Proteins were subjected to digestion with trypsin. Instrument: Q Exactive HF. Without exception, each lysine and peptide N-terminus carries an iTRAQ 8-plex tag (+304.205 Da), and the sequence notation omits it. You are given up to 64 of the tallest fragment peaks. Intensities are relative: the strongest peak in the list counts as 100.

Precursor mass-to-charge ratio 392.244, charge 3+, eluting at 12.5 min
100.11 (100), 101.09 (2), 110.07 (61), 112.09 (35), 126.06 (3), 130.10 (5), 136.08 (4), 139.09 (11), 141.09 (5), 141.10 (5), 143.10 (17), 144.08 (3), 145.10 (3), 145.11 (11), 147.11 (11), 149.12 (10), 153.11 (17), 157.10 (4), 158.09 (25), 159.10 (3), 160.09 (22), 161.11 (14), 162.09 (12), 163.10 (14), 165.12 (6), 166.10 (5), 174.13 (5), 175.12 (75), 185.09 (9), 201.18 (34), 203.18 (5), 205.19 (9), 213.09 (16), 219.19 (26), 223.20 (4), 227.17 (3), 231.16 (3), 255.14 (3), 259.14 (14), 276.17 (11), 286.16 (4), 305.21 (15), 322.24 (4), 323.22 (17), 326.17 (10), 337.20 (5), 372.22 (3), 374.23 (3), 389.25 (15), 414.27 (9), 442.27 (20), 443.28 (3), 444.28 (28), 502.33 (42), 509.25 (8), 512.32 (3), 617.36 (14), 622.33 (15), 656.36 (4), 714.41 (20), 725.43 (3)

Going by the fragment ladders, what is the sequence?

The precursor ion (m/z 392.244, charge 3+) has a neutral mass of 1173.710 Da.

The y ladder begins at 19.018 (water plus a proton) and is read from the C-terminus:
y1 175.12: +156.10 = R
y2 276.17: +101.05 = T
y3 389.25: +113.08 = L/I
y4 502.33: +113.08 = L/I
y5 617.36: +115.03 = D
y6 714.41: +97.05 = P
Remainder from the last y ion to MH+: 460.31 = R with the terminal +304.21

The peptide comes out as RPDLLTR, calculated mass 1173.714 Da. Caveat: nothing in these steps tells L from I.

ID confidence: 99%
Fragment ions: 112.09 (imm R-NH3), 158.09 (y1-NH3), 175.12 (y1), 231.16 (b1(2+)), 259.14 (y2-NH3), 276.17 (y2), 305.21 (whole tag), 326.17 (internal-PDL), 337.20 (b3(2+)), 372.22 (y3-NH3), 389.25 (y3), 502.33 (y4), 617.36 (y5), 656.36 (b3-NH3), 714.41 (y6)